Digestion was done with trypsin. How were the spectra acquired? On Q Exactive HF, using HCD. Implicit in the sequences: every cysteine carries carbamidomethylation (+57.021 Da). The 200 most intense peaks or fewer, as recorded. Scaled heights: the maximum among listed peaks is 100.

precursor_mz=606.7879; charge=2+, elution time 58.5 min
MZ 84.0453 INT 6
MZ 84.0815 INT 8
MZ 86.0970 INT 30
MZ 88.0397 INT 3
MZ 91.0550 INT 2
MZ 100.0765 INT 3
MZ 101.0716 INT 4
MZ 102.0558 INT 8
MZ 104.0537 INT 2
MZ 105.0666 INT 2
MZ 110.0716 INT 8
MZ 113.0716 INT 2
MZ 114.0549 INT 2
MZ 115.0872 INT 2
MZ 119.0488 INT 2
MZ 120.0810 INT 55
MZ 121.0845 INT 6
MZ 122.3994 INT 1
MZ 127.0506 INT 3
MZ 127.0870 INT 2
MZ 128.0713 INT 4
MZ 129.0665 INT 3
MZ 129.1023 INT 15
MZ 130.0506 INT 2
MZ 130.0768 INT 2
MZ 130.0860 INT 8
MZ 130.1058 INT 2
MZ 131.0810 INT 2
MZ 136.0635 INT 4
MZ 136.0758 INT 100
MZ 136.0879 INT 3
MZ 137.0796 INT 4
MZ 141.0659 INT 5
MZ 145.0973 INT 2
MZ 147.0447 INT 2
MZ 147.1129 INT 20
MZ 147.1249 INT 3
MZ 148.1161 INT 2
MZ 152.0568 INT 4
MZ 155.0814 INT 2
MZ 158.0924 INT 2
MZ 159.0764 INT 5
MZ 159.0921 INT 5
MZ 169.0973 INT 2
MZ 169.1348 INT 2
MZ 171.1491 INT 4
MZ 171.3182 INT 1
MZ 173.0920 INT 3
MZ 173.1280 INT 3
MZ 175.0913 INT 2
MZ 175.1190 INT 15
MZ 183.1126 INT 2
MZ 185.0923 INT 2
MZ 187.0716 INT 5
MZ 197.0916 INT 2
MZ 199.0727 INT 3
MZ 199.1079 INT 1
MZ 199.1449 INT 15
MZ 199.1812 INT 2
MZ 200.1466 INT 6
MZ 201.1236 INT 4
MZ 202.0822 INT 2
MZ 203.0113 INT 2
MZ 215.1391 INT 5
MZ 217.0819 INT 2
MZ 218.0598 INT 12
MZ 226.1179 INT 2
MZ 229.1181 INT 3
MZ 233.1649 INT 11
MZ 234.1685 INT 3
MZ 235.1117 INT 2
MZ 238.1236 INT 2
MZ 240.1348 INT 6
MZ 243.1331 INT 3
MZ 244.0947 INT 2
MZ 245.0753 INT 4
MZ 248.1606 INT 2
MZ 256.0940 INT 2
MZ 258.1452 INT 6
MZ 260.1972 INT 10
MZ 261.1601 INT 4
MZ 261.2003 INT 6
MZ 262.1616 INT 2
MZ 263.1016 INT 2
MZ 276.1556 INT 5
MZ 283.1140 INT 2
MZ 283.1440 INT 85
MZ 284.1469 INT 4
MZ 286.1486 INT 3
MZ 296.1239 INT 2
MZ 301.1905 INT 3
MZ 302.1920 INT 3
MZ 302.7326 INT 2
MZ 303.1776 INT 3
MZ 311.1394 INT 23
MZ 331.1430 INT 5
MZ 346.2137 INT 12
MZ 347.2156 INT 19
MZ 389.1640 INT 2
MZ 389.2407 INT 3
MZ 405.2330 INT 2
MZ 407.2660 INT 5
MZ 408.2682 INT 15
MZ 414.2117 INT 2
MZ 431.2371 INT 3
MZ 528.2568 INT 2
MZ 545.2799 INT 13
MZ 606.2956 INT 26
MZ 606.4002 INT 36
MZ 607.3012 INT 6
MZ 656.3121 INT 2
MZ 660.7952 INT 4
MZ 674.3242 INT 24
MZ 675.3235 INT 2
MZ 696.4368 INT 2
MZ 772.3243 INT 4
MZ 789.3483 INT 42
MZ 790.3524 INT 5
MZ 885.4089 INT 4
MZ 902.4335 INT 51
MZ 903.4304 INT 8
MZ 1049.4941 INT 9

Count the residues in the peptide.
It has 9 residues.

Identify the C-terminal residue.
Residue: arginine (R).

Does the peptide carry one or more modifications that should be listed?
Nope.

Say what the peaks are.
136.0758 (immonium Y) | 283.1440 (a2) | 120.0810 (immonium F) | 902.4335 (y7) | 789.3483 (y6) | 86.0970 (immonium L/I) | 674.3242 (y5) | 311.1394 (b2) | 175.1190 (y1) | 545.2799 (y4) | 233.1649 (internal FL-CO) | 1049.4941 (y8) | 102.0558 (immonium E) | 903.4304 (y7 13C) | 84.0453 (immonium E-H2O) | 121.0845 (immonium F 13C) | 790.3524 (y6 13C) | 284.1469 (a2 13C) | 885.4089 (y7-NH3) | 101.0716 (immonium Q) | 201.1236 (internal LD-CO) | 261.1601 (internal FL) | 772.3243 (y6-NH3) | 245.0753 (internal DE) | 137.0796 (immonium Y 13C) | 431.2371 (y3) | 303.1776 (y2) | 229.1181 (internal LD) | 88.0397 (immonium D) | 286.1486 (y2-NH3) | 234.1685 (internal FL-CO 13C) | 158.0924 (y1-NH3) | 675.3235 (y5 13C) | 656.3121 (y5-H2O) | 217.0819 (internal DE-CO) | 244.0947 (internal EN) | 528.2568 (y4-NH3) | 414.2117 (y3-NH3)

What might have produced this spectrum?
YFLDENQQR
Confidence in the match: confident